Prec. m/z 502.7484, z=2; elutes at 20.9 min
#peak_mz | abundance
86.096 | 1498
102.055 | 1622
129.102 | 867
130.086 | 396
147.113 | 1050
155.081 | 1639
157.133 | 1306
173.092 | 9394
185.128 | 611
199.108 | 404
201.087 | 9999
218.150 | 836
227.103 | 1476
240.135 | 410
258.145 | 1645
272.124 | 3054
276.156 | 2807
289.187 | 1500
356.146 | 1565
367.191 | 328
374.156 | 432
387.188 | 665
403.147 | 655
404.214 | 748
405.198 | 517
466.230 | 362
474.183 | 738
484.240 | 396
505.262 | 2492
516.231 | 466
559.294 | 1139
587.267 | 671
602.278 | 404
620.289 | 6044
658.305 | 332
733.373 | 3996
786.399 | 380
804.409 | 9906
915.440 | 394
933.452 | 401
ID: AEALDTDAAK (prob. 0.99)
PTMs: none
Elemental formula: C41H69N11O18
Matched intensity: 80%
Bond coverage: 9 of 9
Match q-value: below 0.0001
Assigned peaks:
- imm(L/I), 86.096
- imm(E), 102.055
- y1-H2O, 129.102
- y1-NH3, 130.086
- y1, 147.113
- int(AL-CO), 157.133
- a2, 173.092
- int(AL), 185.128
- b2, 201.087
- y2, 218.150
- b3, 272.124
- y3, 289.187
- y7(2+), 367.191
- y4-NH3, 387.188
- int(DTDA), 403.147
- y4, 404.214
- y5, 505.262
- y6-H2O, 602.278
- y6, 620.289
- y7, 733.373
- y8-H2O, 786.399
- y8, 804.409
- y9-H2O, 915.440
- y9, 933.452

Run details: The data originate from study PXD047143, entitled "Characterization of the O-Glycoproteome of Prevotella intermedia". This sample is of Prevotella intermedia ATCC 25611 = DSM 20706 origin. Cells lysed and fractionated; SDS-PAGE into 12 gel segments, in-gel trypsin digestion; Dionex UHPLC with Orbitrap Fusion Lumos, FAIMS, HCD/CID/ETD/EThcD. Conditions of this sample: strain: ATCC 25611. Proteins were cut into peptides with trypsin. The mass spectrometer was Orbitrap Fusion Lumos.